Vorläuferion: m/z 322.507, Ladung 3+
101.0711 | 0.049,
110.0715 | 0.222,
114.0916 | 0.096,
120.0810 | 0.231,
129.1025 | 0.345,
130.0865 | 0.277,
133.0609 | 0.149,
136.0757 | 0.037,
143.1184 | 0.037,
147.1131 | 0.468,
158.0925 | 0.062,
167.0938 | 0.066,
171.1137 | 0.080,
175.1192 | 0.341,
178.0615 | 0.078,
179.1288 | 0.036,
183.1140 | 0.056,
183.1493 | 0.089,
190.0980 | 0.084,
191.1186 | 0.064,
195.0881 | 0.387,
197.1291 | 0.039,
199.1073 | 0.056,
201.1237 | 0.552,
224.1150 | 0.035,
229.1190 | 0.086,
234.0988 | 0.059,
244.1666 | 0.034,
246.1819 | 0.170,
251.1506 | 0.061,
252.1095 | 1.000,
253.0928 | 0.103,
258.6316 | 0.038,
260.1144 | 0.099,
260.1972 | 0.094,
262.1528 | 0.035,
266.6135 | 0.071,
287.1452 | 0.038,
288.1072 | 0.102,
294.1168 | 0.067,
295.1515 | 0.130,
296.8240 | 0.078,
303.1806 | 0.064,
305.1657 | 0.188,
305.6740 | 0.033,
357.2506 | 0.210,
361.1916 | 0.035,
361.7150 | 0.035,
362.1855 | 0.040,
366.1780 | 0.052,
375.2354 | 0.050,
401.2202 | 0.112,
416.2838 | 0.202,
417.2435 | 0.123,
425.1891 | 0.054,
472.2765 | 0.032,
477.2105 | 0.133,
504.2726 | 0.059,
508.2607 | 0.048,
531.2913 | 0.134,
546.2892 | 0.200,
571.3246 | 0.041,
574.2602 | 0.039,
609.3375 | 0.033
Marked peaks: 101.0711 (imm. Q) | 110.0715 (imm. H) | 129.1025 (y1-H2O) | 130.0865 (y1-NH3) | 147.1131 (y1) | 179.1288 (y3^2) | 260.1972 (y2) | 357.2506 (y3) | 361.7150 (y6^2) | 366.1780 (LHD internal) | 472.2765 (y4) | 477.2105 (b4-NH3) | 609.3375 (y5)
Best hit: DQLHDPLK
Match probability: 99%
Modifications: none; Elemental formula: C42H68N12O14; Calculated mass: 964.4978 Da; Share of listed intensity explained: 24%; Observed mass: 964.499 Da

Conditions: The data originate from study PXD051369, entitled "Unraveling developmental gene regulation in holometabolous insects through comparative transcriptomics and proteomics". The sample was sourced from Bombyx mori. Conditions of this sample: material: whole animal; time: pupa, day 3 post-pupation; stage: pupa. Digestion protease: trypsin. Run on Orbitrap Exploris 480, fragmented with HCD.